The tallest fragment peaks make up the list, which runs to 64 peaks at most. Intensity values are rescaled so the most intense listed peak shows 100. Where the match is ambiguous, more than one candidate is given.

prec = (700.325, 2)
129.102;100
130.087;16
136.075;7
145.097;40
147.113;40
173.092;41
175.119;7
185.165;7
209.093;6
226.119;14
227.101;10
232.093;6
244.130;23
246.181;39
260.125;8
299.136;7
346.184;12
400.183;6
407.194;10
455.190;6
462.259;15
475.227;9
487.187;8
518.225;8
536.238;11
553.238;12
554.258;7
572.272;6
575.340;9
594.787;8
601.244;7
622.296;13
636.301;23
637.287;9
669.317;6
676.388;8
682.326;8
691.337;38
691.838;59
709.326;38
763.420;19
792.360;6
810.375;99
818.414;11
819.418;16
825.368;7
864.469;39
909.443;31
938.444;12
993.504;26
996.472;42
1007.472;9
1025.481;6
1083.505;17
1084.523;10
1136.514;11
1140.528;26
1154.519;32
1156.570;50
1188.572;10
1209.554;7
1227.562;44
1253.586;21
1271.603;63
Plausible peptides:
#1 TASGSSVTSFEGNR (confidence 99%)
Modified residues: none
Matched intensity: 35%
Bonds covered: 11 of 13
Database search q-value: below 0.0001
Taxon: Scophthalmus maximus
Order not shown by the fragments: T1-A2, G12-N13
Identified fragments: 145.097 is a2; 173.092 is b2; 175.119 is y1; 232.093 is int(SGS); 260.125 is b3; 299.136 is b4-18; 346.184 is y3; 475.227 is y4; 572.272 is b7-18; 622.296 is y5; 709.326 is y6; 792.360 is y7-18; 810.375 is y7; 909.443 is y8; 996.472 is y9; 1083.505 is y10; 1140.528 is y11; 1209.554 is y12-18; 1227.562 is y12
Likely also present: KDYETSTLSEVK (2+, m/z 700.36): 147.113 is y1; 244.130 is b2; 246.181 is y2; 407.194 is b3; 462.259 is y4; 536.238 is b4; 575.340 is y5; 637.287 is b5; 676.388 is y6; 763.420 is y7; 825.368 is b7; 864.469 is y8; 938.444 is b8; 1025.481 is b9; 1154.519 is b10; 1156.570 is y10; 1253.586 is b11; 1271.603 is y11

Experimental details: The sample derives from Scophthalmus maximus. Experimental condition: material: liver lipid droplets; time: 48 hours post-injection; treatment: PBS injection (control). Protein cleavage by trypsin. The spectra come from Q Exactive HF, and fragmentation was by HCD.